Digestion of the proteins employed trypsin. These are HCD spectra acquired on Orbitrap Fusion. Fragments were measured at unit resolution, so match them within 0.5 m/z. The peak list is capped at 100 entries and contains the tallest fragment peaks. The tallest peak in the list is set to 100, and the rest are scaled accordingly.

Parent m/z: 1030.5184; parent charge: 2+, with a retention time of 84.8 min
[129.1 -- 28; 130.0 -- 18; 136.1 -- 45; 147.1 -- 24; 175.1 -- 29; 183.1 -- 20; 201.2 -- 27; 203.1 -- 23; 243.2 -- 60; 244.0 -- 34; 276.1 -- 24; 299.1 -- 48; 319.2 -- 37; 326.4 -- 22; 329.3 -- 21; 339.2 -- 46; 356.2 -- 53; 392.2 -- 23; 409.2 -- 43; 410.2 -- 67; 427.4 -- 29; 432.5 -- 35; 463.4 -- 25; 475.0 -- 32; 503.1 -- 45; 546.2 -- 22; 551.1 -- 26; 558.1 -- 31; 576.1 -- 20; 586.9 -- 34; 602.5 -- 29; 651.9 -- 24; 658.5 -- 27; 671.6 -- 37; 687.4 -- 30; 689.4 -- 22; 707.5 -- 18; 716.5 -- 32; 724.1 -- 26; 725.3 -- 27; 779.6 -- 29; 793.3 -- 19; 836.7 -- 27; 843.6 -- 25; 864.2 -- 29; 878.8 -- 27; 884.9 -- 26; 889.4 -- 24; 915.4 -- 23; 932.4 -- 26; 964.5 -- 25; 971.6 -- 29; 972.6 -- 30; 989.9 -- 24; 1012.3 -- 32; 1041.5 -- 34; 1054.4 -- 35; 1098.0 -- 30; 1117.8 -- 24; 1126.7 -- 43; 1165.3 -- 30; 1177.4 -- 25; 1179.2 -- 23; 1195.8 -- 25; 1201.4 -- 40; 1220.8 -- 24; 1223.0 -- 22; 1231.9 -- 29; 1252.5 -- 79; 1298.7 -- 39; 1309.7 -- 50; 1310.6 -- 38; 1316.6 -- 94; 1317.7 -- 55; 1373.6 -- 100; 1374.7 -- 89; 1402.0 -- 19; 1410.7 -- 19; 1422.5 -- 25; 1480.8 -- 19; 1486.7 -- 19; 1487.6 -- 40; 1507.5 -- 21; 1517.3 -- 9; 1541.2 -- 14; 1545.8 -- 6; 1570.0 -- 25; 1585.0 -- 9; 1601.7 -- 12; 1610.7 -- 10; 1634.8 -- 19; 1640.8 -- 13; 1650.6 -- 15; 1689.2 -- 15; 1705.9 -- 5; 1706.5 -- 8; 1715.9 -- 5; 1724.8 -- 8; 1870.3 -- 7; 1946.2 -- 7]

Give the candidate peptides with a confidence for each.
QNIAFLGPPSQAM[Oxidation]WALGDK
Match confidence: 98%

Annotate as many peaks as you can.
147.1  y(1)+
319.2  y(3)+
432.5  y(4)+
503.1  y(5)+
689.4  y(6)+
1316.6  y(12)+
1373.6  y(13)+
1486.7  y(14)+
243.2  b(2)+
356.2  b(3)+
427.4  b(4)+
687.4  b(6)+
129.1  y(1)-H2O+
889.4  y(8)-H2O+
339.2  b(3)-NH3+
409.2  b(4)-H2O+
410.2  b(4)-NH3+
1610.7  b(15)-H2O+
1724.8  b(16)-NH3+
546.2  a(5)+
1317.7  y(12)+ iso1
1374.7  y(13)+ iso1

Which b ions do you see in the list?
b2, b3, b4 and b6.

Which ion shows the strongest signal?
The signal at m/z 1373.6 corresponds to y(13)+, namely the last 13 residues (GPPSQAMWALGDK), charge 1+.